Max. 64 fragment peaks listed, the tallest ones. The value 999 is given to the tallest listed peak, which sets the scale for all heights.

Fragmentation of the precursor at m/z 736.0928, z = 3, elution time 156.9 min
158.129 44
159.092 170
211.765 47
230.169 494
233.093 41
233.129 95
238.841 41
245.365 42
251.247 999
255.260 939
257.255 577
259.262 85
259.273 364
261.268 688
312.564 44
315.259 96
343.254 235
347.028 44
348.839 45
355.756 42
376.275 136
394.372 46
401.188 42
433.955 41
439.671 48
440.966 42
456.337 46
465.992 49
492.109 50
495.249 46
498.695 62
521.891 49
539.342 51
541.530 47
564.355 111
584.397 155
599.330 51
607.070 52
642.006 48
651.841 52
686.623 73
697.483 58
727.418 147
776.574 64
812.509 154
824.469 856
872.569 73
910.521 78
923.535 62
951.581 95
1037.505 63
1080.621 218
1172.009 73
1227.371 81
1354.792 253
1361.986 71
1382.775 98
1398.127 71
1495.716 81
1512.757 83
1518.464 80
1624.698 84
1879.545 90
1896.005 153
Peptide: (tmt)-LLQIDREWVPYSTK(tmt)
P(correct): 0.99
Formula: C97[13C]8H166N22[15N]2O27
Precursor error: +0.1 ppm
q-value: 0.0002
Neutral mass: 2205.257 Da
Residues whose order the peaks leave open: R6-W8, S12-T13
What each peak is: 376.275 (y1) | 564.355 (y3) | 727.418 (y4) | 824.469 (y5) | 923.535 (y6) | 343.254 (b1) | 456.337 (b2) | 584.397 (b3) | 697.483 (b4) | 812.509 (b5) | 951.581 (b6-NH3) | 1080.621 (b7-NH3) | 315.259 (a1) | 159.092 (imm(W)) | 230.169 (whole tag)

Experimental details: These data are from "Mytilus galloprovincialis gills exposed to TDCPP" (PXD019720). The sample was prepared from Mytilus galloprovincialis. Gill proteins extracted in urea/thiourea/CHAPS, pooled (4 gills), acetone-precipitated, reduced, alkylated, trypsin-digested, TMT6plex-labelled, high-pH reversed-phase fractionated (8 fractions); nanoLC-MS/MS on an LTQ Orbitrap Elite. Conditions of this sample: run type: fraction series; material: gills; mixed conditions: control, solvent control (acetone) and TDCPP 10 µg/L at 7 and 28 days; extract: high pH reversed-phase peptide fraction; fraction: fraction 7. Digestion: trypsin. Instrument of acquisition: LTQ Orbitrap Elite.